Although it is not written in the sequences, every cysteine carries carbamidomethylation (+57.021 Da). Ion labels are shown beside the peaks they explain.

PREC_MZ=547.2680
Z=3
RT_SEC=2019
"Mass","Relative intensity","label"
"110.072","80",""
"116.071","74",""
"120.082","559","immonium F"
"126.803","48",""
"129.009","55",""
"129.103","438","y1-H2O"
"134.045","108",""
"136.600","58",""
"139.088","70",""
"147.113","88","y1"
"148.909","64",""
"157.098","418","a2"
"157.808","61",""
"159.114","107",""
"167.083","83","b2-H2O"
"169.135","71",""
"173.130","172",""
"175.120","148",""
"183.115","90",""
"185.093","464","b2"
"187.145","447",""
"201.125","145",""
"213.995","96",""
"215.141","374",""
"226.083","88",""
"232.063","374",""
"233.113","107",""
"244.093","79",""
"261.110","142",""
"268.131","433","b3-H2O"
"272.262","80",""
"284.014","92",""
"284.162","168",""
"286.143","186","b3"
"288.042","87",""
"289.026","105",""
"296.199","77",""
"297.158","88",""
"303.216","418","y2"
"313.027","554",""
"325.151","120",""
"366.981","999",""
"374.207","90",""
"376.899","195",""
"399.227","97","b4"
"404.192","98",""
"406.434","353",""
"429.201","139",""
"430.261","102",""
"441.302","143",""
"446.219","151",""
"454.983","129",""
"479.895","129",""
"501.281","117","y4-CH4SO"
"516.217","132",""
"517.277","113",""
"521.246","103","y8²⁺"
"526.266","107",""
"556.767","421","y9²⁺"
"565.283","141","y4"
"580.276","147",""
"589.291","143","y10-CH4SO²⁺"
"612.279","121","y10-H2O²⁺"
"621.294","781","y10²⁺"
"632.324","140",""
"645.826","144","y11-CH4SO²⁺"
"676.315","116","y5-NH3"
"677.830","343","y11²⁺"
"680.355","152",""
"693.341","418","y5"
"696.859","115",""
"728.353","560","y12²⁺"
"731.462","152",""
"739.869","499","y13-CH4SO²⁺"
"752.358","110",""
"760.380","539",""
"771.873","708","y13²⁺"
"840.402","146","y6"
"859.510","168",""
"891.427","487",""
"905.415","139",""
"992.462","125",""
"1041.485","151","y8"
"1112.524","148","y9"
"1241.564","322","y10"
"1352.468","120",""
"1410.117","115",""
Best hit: PSTIEASNFQM(ox)DRK
Probability: 0.99
Theoretical neutral mass: 1638.7672 Da; Mass error: +9.1 ppm; Matched intensity: 47%; Backbone bonds with an ion: 11 of 13; From protein: Inactive pancreatic lipase-related protein 1 (PNLIPRP1, P54315); Position in protein: 75-88; Protein's organism: Homo sapiens; Neutral mass: 1638.782 Da

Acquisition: The sample was obtained from Homo sapiens. Fragmentation = HCD.